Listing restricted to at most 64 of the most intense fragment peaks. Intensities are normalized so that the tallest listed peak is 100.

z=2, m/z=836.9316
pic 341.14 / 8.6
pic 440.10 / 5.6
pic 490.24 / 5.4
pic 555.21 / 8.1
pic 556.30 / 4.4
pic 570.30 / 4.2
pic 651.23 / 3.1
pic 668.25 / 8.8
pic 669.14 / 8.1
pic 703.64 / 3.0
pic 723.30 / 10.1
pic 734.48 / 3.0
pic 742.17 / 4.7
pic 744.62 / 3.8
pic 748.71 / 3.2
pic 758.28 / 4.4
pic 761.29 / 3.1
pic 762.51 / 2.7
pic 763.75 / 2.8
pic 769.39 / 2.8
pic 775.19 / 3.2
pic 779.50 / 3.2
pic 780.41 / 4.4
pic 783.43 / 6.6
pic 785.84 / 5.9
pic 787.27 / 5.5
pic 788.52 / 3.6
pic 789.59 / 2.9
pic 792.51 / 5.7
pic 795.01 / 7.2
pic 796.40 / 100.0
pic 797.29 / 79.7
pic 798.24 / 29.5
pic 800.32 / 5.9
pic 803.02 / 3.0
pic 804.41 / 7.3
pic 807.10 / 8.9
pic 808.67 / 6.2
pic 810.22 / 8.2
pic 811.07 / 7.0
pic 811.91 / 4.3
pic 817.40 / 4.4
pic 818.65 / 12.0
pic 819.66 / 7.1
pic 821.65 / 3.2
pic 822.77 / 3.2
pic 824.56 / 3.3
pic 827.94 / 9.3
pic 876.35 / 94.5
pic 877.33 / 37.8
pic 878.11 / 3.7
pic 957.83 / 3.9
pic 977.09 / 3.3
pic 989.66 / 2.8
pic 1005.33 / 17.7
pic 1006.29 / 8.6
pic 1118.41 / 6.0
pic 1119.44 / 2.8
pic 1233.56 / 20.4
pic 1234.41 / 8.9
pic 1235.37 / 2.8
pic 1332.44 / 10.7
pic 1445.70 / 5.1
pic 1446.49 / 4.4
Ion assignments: y4 (490.24); y8 (876.35); y9 (1005.33); y10 (1118.41); y11 (1233.56); y12 (1332.44); y13 (1445.70); y13 2+ (723.30); b3 (341.14); b4 (440.10); b5 (555.21); b6 (668.25); y7-H2O (761.29); a7 (769.39); precursor-H2O 2+ (827.94); y8 iso1 (877.33); y9 iso1 (1006.29); y10 iso1 (1119.44); y11 iso1 (1234.41)
Ranking:
* (+57.02)-AVLVDLEPGTMDSLR - 70%
* other - 30%
Measured neutral mass: 1671.849 Da

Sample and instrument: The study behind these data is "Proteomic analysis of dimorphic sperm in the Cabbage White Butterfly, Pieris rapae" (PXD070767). Sample from Pieris rapae rapae. Protease for the digest: trypsin. Peptides were fragmented with CID and the spectra were recorded on Orbitrap Fusion Lumos. Fragment masses are of low resolution, good to about 0.5 m/z.